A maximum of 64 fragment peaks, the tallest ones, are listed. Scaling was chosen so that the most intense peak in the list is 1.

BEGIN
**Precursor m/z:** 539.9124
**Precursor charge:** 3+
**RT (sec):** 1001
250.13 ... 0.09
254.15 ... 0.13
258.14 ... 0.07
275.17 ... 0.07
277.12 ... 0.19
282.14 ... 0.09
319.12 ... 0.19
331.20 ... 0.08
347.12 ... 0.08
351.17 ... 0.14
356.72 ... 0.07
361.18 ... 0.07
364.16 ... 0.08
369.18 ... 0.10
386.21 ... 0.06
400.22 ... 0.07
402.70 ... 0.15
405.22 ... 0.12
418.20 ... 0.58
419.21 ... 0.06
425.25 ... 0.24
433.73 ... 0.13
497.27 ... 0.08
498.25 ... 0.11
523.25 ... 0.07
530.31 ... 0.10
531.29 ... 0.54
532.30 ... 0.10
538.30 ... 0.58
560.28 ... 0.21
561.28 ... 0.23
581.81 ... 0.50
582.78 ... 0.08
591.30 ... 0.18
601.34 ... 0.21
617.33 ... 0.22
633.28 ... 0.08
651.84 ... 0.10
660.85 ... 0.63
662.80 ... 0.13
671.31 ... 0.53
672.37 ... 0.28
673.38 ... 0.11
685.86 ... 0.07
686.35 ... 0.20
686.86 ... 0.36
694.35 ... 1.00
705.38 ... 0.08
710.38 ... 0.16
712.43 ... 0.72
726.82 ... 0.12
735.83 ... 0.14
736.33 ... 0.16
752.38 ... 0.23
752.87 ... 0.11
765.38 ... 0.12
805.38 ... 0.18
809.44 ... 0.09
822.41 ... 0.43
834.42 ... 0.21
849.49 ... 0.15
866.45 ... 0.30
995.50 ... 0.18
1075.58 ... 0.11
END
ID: FEC[Carbamidomethyl]WEGHAANQIR
Assignment confidence: high
PTMs: carbamidomethylation on C3
Precursor mass error: -0.0 ppm
Share of listed intensity explained: 23%
Backbone bonds with an ion: 9 of 12
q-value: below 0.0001
Neutral mass: 1616.715 Da
Stretches of unproven order: N10-R13
Assignments: 530.31 [y4]; 601.34 [y5]; 672.37 [y6]; 809.44 [y7]; 405.22 [y7++]; 866.45 [y8]; 433.73 [y8++]; 995.50 [y9]; 498.25 [y9++]; 591.30 [y10++]; 671.31 [y11++]; 735.83 [y12++]; 277.12 [b2]; 582.78 [y10-NH3++]; 662.80 [y11-NH3++]; 726.82 [y12-H2O++]; 736.33 [y12++ iso1]
Likely co-fragmented peptide: GSLQYLGEGR, charge 2, m/z 540.28; its peaks: 258.14 [b3]; 361.18 [y3]; 386.21 [b4]; 418.20 [y4]; 531.29 [y5]; 694.35 [y6]; 822.41 [y7]

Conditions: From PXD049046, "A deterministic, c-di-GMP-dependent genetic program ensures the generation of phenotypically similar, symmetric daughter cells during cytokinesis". The sample was taken from Myxococcus xanthus. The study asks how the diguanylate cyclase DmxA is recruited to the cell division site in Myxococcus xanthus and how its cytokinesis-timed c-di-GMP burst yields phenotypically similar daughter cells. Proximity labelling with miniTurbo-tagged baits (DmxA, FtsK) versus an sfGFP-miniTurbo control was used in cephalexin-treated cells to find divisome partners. Recorded for this sample: material: cells; treatment: biotin 100 µM and cephalexin 35 µg/ml; time: 4 h; medium: 1% CTT liquid medium; extract: streptavidin enrichment of biotinylated proteins, on-bead tryptic digest. Enzyme used for proteolysis: trypsin. Acquisition: HCD on Orbitrap Exploris 480.